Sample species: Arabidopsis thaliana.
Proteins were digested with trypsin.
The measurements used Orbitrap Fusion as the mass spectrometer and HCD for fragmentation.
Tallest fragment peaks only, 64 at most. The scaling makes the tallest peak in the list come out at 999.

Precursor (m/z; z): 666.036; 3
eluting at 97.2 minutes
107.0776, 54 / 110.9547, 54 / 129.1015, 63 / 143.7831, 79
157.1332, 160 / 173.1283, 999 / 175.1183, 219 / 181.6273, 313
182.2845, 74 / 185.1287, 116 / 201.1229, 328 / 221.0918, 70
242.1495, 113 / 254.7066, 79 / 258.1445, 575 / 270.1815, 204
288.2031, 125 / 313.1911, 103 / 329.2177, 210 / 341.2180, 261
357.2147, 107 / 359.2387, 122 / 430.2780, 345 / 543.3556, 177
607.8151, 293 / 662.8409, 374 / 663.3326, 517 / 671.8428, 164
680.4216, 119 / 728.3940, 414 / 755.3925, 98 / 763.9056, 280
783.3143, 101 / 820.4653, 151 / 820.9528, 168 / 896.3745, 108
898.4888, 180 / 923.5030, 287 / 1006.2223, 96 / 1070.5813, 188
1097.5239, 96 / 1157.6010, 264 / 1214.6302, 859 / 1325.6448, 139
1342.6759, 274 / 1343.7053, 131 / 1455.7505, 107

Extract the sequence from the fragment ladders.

Neutral mass 1995.086 Da (precursor m/z 666.036, 3+).

The y series is read from the C-terminus and starts from water plus a proton (19.018):
y1 175.1183: +156.1005 = R
y2 288.2031: +113.0848 = L/I
y3 359.2387: +71.0356 = A
y4 430.2780: +71.0393 = A
y5 543.3556: +113.0776 = L/I
y6 680.4216: +137.0660 = H
y8 923.5030: +243.0814 = a gap that fits D + Q, or E + N, or G + W (order open)
y9 1070.5813: +147.0783 = F
y10 1157.6010: +87.0197 = S
y11 1214.6302: +57.0292 = G
y12 1342.6759: +128.0457 = Q
y13 1455.7505: +113.0746 = L/I
What remains between the final y ion and the whole peptide (MH+)? 540.34 = a gap, left open

With a proton (1.007) as the starting point, the b ladder from the N-terminus reads:
b2 201.1229: +200.1156 = a gap that fits L/I + S, or T + V (order open)
b3 258.1445: +57.0216 = G
b4 357.2147: +99.0702 = V

The complement of y 1455.7505 lies 184.14 from b 357.2147: a gap that fits A + L/I (order open)

Combined: (200.1156 Da)GV(184.14 Da)LQGSF(243.0814 Da)HLAALR. These steps give only the mass of each gap. L stands for leucine or isoleucine, which have the same mass.

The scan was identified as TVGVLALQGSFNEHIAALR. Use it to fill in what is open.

- TV: calculated 200.116, observed 200.1156
- LA: calculated 184.121, observed 184.14
- NE: calculated 243.086, observed 243.0814
The peptide's calculated mass is 1995.090 Da.

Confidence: very high
Explained peaks:
157.1332 int LA-CO
173.1283 a2
175.1183 y1
185.1287 int LA
201.1229 b2
242.1495 int LQ
258.1445 b3
270.1815 int GVL
288.2031 y2
329.2177 a4
341.2180 int GVLA
357.2147 b4
359.2387 y3
430.2780 y4
543.3556 y5
607.8151 y11^2
662.8409 y12-H2O^2
663.3326 y12-NH3^2
671.8428 y12^2
680.4216 y6
728.3940 y13^2
755.3925 y14-NH3^2
763.9056 y14^2
820.4653 y15^2
898.4888 y17^2
923.5030 y8
1070.5813 y9
1157.6010 y10
1214.6302 y11
1325.6448 y12-NH3
1342.6759 y12
1455.7505 y13